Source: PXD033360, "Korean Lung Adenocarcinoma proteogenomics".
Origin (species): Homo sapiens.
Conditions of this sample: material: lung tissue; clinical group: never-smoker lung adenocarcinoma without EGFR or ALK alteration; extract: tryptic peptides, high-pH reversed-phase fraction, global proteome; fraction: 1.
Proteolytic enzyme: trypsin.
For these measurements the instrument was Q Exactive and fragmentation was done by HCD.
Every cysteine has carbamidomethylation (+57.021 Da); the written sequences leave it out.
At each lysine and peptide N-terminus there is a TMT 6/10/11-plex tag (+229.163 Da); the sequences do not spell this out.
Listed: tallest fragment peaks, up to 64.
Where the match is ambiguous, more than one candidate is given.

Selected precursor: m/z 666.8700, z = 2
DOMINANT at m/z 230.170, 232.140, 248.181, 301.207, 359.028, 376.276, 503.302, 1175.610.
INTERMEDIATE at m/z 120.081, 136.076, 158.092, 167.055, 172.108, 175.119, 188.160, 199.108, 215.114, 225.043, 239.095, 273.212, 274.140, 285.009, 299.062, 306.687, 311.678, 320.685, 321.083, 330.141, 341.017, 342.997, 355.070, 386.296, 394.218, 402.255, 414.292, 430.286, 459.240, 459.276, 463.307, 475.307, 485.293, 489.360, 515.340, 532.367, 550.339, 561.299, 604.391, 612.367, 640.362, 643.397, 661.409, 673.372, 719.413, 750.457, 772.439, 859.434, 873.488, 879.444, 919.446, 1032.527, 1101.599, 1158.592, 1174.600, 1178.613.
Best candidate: AITQETIN(+0.98)GR
Chance of being right: 99%
Close rivals: n/a
Calculated mass: 1331.7248 Da; Precursor error: +0.5 ppm; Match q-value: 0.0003; Observed mass: 1331.725 Da
Ion assignments: 232.140 -> y2, 230.170 -> cleaved tag, 301.207 -> b1, 772.439 -> b5, 1101.599 -> b8, 414.292 -> b2, 175.119 -> y1, 561.299 -> y5, 273.212 -> a1, 873.488 -> b6, 643.397 -> b4, 515.340 -> b3, 158.092 -> y1-NH3, 386.296 -> a2, 215.114 -> y2-NH3, 1032.527 -> y9, 919.446 -> y8, 330.141 -> y3-NH3